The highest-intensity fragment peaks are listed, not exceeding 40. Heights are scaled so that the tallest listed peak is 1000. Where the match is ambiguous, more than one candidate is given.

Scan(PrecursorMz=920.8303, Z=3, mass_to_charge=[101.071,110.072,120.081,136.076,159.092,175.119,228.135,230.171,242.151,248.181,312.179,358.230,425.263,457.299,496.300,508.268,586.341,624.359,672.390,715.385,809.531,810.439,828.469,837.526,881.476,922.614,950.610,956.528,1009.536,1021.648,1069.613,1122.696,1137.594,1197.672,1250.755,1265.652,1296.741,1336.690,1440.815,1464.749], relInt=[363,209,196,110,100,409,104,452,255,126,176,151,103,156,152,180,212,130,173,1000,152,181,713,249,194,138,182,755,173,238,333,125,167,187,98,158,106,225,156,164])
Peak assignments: 175.119 is y1; 312.179 is y2; 425.263 is y3; 496.300 is y4; 624.359 is y5; 810.439 is y6; 881.476 is y7; 1009.536 is y8; 1137.594 is y9; 1265.652 is y10; 1336.690 is y11; 1464.749 is y12; 358.230 is b1; 457.299 is b2; 586.341 is b3; 715.385 is b4; 828.469 is b5; 956.528 is b6; 1069.613 is b7; 1197.672 is b8; 1296.741 is b9; 228.135 is internal-QV; 242.151 is internal-LQ; 101.071 is imm Q; 110.072 is imm H; 159.092 is imm W; 230.171 is tag ion
Peptide: (+229.16)-QVEELQLQVQAQQQAWQALHR - 0.99
Molecular formula: C118[13C]4H195N36[15N]O36; Theoretical neutral mass: 2759.4670 Da; Precursor mass error: +0.7 ppm; Cleavages seen: 20 of 20; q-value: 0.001; Protein: Polyamine-modulated factor 1 (PMF1, Q6P1K2); Protein positions: 172-192; Protein's organism: Homo sapiens; Precursor neutral mass: 2759.469 Da

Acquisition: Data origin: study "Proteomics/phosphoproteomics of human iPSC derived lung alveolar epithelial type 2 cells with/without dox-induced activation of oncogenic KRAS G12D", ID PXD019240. Derived from Homo sapiens. Conditions of this sample: strain: iPSC line with NKX2-1 GFP and SFTPC tdTomato reporters; material: iPSC-derived alveolar epithelial type 2 cells; genotype: doxycycline-inducible KRAS G12D in AAVS1; extract: whole proteome; tmt mix: doxycycline vs vehicle. The protease here was trypsin. Spectra from Q Exactive HF-X. The peak lists were processed by MaxQuant, which moves fragments of known charge to their 1+ m/z.